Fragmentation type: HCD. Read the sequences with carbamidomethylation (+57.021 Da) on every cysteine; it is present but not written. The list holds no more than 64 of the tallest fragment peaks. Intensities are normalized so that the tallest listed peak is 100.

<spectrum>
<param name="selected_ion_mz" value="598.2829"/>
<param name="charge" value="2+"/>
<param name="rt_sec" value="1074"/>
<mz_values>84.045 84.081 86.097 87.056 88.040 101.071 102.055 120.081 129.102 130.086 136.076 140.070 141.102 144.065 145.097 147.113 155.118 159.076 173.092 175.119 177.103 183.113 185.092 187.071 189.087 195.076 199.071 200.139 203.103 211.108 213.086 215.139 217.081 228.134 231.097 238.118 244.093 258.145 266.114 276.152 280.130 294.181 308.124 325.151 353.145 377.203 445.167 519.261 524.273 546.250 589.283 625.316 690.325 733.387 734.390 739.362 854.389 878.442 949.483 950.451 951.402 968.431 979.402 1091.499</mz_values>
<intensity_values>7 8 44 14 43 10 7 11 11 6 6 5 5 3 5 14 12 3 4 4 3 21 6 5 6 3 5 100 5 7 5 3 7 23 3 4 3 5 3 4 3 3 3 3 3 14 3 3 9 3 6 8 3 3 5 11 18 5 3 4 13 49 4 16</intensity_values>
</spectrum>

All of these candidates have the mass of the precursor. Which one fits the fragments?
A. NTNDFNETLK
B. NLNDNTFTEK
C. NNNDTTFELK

Candidate B.

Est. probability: 0.99
Peak annotations: 200.139: a2 | 968.431: y8 | 86.097: imm L/I | 88.040: imm D | 228.134: b2 | 854.389: y7 | 87.056: a1 | 147.113: y1 | 377.203: y3 | 951.402: y8-17 | 129.102: y1-18 | 120.081: imm F | 739.362: y6 | 524.273: y4 | 625.316: y5 | 84.081: imm K-17 | 102.055: imm E | 211.108: b2-17 | 84.045: imm E-18 | 130.086: y1-17 | 589.283: precursor-18(2+) | 213.086: int. TE-18 | 258.145: y2-18 | 203.103: int. TE-28 | 276.152: y2 | 445.167: int. NDNT | 231.097: int. TE | 325.151: b3-17